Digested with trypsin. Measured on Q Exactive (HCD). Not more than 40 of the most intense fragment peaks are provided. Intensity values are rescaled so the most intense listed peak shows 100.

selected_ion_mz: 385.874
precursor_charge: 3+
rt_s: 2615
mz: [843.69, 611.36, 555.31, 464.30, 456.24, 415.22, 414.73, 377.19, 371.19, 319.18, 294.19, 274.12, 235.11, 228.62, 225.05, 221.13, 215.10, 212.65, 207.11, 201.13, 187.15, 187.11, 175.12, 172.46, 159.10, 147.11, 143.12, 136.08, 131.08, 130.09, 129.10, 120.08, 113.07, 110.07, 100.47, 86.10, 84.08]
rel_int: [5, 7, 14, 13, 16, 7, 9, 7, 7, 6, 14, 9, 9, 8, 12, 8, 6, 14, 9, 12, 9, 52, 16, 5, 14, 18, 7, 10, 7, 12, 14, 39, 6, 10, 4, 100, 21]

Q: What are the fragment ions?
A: y1 +R = 175.12 | y3 +GS = 319.18 | y4 +H = 456.24 | y4++ = 228.62 | y5 +V = 555.31 | y6++ +W = 371.19 | b2 +DV = 215.10 | b4 +LS = 415.22 | a2 = 187.11 | internal LS = 201.13 | internal SW = 274.12 | imm L/I = 86.10 | imm H = 110.07 | imm W = 159.10

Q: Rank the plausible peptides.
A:
- DVLSWVHGSR, confident

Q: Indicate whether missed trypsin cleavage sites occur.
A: Zero.